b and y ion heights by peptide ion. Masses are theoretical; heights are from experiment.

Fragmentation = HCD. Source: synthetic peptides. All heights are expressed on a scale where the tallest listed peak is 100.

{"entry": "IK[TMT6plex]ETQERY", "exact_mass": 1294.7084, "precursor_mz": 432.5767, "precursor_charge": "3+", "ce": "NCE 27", "mz_array": [825.3737, 696.3311, 600.3918, 595.2834, 591.8195, 471.3492, 467.2249, 351.2234, 338.1823, 236.1783, 182.0812], "intensity_array": [48, 61, 27, 73, 100, 72, 35, 8, 16, 10, 11], "annotation": ["y6", "y5", "b3", "y4", "y7++", "b2", "y3", "b4++", "y2", "b2++", "y1"]}

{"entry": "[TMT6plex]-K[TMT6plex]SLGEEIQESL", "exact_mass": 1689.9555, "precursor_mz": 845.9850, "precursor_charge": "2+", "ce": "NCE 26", "mz_array": [1343.7935, 1215.7349, 1102.6509, 973.6083, 844.5657, 787.5442, 780.4377, 736.9217, 674.4601, 672.4004, 608.3711, 589.3192, 587.4281, 551.8290, 487.3078, 476.2351, 348.1765, 219.1339, 132.1019], "intensity_array": [2, 8, 8, 3, 1, 3, 43, 100, 2, 82, 40, 1, 6, 45, 10, 6, 3, 8, 4], "annotation": ["b8", "b7", "b6", "b5", "b4", "b3", "b10++", "b9++", "b2", "b8++", "b7++", "y5", "b1", "b6++", "b5++", "y4", "y3", "y2", "y1"]}

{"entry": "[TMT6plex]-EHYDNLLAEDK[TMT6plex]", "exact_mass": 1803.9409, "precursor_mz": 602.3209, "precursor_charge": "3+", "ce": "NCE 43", "mz_array": [888.4049, 804.4664, 774.3620, 691.3824, 659.3350, 620.3453, 593.3087, 501.2481, 496.2717, 491.3027, 444.7061, 387.6846, 376.2757, 359.2128, 330.1712, 248.6395], "intensity_array": [15, 3, 21, 16, 7, 9, 1, 3, 100, 13, 16, 66, 39, 67, 5, 23], "annotation": ["b5", "y5", "b4", "y4", "b3", "y3", "b8++", "b6++", "b2", "y2", "b5++", "b4++", "y1", "b1", "b3++", "b2++"]}

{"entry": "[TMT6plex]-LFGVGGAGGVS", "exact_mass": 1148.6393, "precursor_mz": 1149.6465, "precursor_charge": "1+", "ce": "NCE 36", "mz_array": [945.5355, 888.5141, 831.4926, 760.4555, 703.4340, 646.4125, 547.3442, 504.2412, 490.3227, 343.2543], "intensity_array": [4, 3, 5, 11, 10, 19, 68, 1, 38, 100], "annotation": ["b9", "b8", "b7", "b6", "b5", "b4", "b3", "y7", "b2", "b1"]}

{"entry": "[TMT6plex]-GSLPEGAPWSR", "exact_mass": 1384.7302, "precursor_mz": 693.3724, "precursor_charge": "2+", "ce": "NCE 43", "mz_array": [1211.6259, 1099.5531, 1012.5211, 899.4370, 841.4617, 802.3842, 770.4246, 713.4031, 673.3416, 616.3202, 584.3605, 545.2831, 487.3078, 448.2303, 374.2237, 287.1917, 262.1510, 175.1190], "intensity_array": [10, 6, 7, 44, 50, 6, 55, 23, 63, 8, 4, 28, 99, 3, 100, 26, 13, 59], "annotation": ["b10", "y10", "y9", "y8", "b7", "y7", "b6", "b5", "y6", "y5", "b4", "y4", "b3", "y3", "b2", "b1", "y2", "y1"]}

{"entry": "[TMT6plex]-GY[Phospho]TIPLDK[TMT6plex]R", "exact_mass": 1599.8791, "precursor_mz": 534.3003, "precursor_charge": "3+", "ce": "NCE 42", "mz_array": [1069.5168, 857.5406, 744.3531, 713.8910, 647.4038, 631.2690, 532.3768, 530.2213, 485.8160, 429.2740, 324.2055, 287.1917, 266.6920, 175.1190], "intensity_array": [6, 8, 16, 5, 2, 27, 12, 15, 2, 17, 5, 9, 100, 19], "annotation": ["b7", "y5", "b4", "b8++", "y3", "b3", "y2", "b2", "y6++", "y5++", "y3++", "b1", "y2++", "y1"]}

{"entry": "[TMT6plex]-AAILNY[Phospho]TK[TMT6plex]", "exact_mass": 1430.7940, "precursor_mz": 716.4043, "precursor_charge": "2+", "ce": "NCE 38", "mz_array": [1131.6012, 1060.5641, 1056.5328, 955.4852, 947.4800, 834.3960, 720.3531, 712.4555, 598.4125, 485.3285, 477.3234, 376.2757, 372.2444, 301.2073], "intensity_array": [17, 19, 7, 13, 40, 35, 16, 24, 35, 76, 24, 38, 100, 59], "annotation": ["y7", "y6", "b7", "b6", "y5", "y4", "y3", "b5", "b4", "b3", "y2", "y1", "b2", "b1"]}